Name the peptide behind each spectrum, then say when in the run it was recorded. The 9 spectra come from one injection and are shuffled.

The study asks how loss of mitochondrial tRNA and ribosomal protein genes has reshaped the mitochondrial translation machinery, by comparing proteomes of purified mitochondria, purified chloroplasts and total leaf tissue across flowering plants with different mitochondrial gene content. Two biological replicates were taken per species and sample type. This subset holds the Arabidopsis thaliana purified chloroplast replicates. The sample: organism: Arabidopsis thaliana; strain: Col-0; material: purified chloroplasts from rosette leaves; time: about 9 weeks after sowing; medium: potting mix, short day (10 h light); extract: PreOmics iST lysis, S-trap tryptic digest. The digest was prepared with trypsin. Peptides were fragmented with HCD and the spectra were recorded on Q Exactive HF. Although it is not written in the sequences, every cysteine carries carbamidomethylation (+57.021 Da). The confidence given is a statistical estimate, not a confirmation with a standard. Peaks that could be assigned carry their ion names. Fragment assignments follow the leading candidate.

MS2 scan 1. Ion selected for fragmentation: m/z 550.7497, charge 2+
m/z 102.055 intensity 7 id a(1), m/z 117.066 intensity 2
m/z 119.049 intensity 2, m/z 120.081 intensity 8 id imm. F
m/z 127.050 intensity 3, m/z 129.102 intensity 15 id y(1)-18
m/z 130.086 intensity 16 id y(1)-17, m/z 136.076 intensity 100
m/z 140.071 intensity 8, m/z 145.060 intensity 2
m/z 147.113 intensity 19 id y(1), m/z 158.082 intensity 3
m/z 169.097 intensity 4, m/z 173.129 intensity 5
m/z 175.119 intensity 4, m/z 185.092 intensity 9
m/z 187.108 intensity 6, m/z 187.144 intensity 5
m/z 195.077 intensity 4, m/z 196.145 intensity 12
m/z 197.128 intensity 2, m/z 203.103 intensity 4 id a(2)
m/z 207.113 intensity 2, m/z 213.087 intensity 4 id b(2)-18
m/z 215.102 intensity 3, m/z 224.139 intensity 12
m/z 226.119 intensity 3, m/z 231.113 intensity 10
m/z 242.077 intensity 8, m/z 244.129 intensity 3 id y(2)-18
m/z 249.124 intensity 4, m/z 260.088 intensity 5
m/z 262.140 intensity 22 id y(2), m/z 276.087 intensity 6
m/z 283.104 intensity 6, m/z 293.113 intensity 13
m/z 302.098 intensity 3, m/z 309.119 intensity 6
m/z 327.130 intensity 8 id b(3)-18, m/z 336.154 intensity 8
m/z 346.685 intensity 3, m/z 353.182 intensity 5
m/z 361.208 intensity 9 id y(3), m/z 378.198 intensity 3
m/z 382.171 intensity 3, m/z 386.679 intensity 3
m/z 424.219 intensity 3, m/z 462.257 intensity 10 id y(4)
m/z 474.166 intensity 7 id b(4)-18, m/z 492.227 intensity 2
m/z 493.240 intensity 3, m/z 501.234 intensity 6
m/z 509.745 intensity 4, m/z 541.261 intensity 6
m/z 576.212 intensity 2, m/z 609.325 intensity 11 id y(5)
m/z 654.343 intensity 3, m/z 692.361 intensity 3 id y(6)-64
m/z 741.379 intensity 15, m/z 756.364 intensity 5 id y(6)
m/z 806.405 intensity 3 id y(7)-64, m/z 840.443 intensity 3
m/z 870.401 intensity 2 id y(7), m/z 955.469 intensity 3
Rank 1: ETNM[Oxidation]FTVDK 0.99
Recorded at 25.3 min

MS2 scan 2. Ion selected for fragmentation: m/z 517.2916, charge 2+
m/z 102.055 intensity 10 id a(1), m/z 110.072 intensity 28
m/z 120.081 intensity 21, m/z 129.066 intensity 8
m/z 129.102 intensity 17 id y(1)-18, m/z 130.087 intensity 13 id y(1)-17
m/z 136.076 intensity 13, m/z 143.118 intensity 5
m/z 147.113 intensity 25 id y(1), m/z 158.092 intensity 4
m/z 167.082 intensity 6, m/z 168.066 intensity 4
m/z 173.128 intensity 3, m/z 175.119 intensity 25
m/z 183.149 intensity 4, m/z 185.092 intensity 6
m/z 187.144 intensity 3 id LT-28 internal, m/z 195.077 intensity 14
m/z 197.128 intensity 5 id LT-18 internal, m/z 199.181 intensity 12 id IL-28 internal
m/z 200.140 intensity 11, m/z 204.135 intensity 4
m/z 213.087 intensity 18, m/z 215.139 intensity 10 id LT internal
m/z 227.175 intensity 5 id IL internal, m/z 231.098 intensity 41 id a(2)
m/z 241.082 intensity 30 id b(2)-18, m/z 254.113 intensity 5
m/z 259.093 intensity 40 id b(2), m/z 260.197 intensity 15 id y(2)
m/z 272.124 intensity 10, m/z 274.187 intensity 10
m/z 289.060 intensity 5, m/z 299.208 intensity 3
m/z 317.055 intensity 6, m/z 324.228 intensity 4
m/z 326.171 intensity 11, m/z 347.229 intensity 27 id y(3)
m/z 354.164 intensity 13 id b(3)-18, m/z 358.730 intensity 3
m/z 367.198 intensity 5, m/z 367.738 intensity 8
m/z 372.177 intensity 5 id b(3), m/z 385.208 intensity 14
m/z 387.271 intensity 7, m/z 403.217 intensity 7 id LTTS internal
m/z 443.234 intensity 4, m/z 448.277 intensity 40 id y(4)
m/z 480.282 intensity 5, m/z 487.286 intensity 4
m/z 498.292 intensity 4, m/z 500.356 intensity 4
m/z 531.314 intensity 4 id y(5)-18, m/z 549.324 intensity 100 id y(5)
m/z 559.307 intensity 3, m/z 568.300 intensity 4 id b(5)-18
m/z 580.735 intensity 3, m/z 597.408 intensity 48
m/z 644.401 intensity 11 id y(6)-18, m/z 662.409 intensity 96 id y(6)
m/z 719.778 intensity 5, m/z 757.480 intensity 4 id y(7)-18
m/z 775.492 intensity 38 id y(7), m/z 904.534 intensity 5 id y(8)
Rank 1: EEILTTSLK 0.99
Recorded at 56.2 min

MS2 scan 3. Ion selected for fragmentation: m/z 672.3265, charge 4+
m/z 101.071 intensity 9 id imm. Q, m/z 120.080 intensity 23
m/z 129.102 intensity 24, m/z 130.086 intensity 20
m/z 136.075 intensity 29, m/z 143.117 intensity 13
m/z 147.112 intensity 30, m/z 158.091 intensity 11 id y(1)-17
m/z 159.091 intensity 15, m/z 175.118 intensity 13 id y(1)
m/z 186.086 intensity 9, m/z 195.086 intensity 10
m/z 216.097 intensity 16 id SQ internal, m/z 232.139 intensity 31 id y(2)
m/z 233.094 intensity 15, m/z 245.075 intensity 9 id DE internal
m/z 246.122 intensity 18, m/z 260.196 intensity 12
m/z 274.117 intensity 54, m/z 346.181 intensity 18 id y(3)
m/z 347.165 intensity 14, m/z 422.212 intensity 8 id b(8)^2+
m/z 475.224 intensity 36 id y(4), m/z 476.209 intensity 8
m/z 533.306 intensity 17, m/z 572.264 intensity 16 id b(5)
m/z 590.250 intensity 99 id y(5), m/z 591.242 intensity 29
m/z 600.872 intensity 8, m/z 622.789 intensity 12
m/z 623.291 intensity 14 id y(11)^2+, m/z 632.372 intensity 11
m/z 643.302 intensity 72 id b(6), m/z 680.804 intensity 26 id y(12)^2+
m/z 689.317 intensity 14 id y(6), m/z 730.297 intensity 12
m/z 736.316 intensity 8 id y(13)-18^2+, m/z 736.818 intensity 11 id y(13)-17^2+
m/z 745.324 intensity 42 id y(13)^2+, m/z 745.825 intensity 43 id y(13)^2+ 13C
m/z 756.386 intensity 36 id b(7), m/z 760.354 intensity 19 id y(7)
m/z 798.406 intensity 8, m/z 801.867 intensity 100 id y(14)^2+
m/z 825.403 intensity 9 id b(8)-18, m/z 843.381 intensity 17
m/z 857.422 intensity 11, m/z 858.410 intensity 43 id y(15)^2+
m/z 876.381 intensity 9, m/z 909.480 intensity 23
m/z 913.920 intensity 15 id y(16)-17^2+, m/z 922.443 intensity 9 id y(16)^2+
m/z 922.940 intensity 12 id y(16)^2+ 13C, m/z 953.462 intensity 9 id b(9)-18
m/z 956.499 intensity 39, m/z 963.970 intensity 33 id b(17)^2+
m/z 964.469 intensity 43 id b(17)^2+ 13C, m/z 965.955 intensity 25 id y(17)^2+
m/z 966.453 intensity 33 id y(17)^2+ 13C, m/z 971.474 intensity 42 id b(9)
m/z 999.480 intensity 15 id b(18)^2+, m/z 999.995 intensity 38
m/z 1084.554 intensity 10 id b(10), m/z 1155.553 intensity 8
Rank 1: KADEQALSQLLEDRDVDAVDENGR 0.99
Recorded at 104.1 min

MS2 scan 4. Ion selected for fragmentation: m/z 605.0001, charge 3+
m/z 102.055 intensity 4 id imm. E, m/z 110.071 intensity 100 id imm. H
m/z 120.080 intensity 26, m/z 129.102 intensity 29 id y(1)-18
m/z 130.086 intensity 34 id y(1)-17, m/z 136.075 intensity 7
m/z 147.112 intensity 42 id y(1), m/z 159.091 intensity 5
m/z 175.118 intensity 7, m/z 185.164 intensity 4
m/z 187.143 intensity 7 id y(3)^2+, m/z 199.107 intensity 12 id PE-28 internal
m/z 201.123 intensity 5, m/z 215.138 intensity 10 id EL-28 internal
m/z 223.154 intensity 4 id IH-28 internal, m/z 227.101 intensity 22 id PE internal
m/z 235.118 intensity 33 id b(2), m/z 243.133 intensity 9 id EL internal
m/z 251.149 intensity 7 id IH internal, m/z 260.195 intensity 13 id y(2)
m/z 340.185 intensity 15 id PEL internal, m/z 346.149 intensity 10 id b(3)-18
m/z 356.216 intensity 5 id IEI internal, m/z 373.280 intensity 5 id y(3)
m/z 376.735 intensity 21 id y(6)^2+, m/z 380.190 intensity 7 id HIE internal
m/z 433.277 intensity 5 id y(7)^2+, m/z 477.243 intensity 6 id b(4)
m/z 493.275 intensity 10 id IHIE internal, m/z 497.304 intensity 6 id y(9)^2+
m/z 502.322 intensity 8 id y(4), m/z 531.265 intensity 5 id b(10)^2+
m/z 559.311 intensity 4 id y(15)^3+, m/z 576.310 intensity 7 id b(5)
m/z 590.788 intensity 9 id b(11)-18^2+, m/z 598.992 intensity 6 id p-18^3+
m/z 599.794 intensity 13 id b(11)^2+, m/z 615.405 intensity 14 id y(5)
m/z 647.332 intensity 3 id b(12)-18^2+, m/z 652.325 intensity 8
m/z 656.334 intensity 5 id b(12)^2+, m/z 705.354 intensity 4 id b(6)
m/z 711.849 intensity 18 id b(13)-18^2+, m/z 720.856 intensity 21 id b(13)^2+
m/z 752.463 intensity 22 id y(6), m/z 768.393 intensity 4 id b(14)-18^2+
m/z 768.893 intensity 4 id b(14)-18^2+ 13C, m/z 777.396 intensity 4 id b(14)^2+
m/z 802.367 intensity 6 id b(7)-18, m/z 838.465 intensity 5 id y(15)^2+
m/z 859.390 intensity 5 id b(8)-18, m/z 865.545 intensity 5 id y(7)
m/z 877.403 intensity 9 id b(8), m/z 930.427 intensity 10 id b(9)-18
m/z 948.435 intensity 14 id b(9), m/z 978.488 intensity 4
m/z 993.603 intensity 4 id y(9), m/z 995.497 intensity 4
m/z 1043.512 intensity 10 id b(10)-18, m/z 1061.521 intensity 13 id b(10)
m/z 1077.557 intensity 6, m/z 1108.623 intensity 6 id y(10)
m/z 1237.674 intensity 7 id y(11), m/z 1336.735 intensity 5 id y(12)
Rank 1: HPELVEDGAIHIEIIK 0.99
Recorded at 110.1 min

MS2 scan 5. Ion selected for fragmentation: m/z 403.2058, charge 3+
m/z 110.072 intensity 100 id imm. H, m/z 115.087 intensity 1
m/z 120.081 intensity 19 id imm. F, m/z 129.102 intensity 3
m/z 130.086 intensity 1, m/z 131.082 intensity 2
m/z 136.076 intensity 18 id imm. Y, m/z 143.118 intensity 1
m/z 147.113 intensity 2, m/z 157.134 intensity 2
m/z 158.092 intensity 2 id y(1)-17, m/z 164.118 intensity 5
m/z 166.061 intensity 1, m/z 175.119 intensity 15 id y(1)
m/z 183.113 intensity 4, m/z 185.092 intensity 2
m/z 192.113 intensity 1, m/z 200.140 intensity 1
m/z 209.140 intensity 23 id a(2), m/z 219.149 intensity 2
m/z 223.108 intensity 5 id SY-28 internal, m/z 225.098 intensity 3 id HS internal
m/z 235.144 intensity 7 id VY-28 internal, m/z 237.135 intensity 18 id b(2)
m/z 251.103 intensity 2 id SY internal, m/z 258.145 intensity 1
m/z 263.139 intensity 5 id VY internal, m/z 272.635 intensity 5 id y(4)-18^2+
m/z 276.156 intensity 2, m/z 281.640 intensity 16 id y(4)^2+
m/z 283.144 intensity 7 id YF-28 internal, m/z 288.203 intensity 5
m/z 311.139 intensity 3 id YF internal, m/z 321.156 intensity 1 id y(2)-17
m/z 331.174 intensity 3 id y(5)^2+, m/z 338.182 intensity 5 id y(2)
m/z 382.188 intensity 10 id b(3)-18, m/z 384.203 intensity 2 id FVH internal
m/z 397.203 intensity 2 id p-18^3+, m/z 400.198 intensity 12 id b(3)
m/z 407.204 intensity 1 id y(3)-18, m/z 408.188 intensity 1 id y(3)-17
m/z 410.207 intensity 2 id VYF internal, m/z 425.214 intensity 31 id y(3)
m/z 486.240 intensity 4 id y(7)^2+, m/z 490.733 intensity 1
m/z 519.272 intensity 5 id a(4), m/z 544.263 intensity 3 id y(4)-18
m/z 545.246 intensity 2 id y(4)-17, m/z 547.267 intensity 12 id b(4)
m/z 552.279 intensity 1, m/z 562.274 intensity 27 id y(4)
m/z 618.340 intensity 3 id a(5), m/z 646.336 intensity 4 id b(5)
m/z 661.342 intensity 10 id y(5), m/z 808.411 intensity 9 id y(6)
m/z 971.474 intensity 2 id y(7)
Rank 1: HVYFVHSYR 0.99
Recorded at 41.1 min

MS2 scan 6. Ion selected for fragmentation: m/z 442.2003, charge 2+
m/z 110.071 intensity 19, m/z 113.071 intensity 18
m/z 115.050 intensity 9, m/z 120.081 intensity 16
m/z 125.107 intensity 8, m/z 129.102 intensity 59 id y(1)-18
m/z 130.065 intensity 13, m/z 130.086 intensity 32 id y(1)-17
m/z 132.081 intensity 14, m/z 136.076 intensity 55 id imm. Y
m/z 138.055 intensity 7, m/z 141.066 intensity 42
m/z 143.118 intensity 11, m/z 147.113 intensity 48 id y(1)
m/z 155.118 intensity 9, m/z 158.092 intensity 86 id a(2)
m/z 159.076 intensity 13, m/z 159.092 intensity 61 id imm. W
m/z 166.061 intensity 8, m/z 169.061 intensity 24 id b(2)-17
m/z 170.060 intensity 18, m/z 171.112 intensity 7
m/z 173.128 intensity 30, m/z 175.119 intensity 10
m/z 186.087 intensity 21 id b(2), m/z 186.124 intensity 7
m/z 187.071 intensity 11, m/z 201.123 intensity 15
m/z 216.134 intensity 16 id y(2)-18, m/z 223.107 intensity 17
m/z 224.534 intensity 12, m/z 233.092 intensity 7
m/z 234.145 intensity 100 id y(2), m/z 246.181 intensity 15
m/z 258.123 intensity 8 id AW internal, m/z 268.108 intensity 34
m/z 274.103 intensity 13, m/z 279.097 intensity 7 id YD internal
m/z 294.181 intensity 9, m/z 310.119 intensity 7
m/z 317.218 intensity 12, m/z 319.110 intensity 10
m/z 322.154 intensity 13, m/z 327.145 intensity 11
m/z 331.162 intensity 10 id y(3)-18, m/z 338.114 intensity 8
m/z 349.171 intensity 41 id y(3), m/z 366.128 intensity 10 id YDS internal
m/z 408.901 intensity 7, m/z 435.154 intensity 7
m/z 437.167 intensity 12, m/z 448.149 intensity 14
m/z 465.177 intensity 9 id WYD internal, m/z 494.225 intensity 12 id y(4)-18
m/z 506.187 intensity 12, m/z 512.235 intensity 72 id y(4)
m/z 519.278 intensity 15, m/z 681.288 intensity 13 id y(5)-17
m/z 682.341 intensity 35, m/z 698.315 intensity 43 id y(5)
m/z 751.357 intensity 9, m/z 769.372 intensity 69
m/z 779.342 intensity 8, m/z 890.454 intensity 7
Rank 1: NAWYDSK 0.99
Recorded at 28.5 min

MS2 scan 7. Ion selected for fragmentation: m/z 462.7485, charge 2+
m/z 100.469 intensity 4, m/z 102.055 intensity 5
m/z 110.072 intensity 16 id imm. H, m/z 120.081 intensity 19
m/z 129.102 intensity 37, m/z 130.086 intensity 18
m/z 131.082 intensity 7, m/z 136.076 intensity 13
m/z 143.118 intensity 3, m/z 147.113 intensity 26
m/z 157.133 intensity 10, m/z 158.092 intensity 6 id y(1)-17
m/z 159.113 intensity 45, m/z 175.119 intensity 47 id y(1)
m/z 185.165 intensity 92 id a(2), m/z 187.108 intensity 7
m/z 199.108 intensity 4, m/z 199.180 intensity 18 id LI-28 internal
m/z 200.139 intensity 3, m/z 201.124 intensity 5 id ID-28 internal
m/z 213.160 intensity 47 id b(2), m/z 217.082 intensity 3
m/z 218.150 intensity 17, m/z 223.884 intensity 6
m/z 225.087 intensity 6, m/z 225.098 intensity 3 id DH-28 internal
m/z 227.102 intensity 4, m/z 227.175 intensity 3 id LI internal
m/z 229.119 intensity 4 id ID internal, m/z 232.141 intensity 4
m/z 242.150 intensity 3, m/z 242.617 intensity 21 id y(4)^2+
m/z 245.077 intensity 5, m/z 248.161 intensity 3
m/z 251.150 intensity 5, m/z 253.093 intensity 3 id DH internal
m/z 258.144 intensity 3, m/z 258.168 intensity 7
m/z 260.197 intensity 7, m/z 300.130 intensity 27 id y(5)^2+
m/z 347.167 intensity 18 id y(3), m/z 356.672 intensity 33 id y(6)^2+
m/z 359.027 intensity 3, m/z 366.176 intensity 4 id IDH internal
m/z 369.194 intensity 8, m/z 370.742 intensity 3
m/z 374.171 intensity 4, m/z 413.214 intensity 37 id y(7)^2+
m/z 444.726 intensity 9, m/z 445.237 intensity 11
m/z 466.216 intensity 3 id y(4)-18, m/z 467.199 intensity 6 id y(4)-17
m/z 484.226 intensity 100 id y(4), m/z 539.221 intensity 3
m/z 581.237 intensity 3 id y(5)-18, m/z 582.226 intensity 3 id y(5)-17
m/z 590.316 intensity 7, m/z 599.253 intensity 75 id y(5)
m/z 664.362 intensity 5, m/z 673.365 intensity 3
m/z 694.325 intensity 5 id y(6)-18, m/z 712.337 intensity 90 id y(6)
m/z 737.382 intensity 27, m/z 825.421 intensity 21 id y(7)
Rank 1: VLIDHGDR 0.99
Recorded at 13.7 min

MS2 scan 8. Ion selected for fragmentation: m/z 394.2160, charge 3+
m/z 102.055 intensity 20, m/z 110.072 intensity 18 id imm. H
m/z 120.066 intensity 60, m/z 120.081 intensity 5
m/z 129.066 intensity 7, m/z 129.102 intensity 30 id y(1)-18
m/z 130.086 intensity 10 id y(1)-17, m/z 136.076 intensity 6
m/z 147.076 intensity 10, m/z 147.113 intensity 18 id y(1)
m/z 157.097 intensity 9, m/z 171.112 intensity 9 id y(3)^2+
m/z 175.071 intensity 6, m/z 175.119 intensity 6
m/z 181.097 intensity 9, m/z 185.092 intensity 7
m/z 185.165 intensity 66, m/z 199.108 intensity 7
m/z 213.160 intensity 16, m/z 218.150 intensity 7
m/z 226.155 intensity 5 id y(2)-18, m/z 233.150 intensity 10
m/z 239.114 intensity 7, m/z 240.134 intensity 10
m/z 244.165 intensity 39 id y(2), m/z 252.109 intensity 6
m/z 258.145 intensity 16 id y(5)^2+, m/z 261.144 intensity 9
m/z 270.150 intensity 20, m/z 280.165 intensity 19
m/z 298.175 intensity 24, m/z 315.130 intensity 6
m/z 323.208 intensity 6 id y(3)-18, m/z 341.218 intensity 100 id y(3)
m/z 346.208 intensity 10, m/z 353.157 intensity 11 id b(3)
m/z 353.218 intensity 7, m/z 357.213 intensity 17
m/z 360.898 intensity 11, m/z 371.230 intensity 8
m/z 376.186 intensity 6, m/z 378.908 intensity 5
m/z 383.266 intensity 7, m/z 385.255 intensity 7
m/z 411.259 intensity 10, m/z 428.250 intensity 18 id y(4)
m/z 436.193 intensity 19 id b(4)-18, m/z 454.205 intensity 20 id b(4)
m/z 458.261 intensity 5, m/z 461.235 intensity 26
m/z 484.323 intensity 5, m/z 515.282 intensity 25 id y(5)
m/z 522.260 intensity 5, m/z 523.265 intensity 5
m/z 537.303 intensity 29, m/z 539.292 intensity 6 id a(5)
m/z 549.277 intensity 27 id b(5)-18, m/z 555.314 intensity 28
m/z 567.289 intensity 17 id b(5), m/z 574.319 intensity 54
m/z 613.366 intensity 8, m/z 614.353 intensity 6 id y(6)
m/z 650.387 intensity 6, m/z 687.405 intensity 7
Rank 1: TNHTLVSSPPK 0.99
Recorded at 19.6 min

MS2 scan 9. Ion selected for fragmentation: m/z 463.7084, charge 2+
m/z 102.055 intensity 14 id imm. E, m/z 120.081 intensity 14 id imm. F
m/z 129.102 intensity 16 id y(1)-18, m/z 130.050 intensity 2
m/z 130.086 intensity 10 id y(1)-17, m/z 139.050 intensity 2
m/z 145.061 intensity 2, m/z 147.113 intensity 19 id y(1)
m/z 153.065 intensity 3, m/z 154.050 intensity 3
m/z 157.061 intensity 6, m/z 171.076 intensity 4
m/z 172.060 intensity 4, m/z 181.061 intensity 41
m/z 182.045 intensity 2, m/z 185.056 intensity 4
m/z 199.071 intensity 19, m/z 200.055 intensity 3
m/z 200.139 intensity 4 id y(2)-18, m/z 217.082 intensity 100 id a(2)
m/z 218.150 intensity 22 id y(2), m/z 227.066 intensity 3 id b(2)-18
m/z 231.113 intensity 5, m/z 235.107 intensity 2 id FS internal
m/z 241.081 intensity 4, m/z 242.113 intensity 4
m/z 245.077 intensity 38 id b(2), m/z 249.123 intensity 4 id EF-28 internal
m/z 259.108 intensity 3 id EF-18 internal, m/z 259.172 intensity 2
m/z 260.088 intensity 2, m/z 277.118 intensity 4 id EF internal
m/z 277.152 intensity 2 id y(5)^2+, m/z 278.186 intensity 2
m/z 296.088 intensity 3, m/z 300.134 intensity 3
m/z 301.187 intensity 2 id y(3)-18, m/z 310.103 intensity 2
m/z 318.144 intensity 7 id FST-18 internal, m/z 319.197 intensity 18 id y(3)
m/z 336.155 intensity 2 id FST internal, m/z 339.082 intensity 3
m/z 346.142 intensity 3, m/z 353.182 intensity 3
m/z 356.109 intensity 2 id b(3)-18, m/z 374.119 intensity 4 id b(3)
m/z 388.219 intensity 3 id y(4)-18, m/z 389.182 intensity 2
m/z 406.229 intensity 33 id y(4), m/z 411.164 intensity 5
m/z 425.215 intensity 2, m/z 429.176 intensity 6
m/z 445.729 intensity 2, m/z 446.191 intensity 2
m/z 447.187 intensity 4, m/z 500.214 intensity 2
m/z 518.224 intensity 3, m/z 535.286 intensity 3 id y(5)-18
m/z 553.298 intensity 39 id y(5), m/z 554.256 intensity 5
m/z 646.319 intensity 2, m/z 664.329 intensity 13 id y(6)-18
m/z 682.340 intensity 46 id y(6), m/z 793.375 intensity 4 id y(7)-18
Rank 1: DEEFSTAK 0.99
Recorded at 12.8 min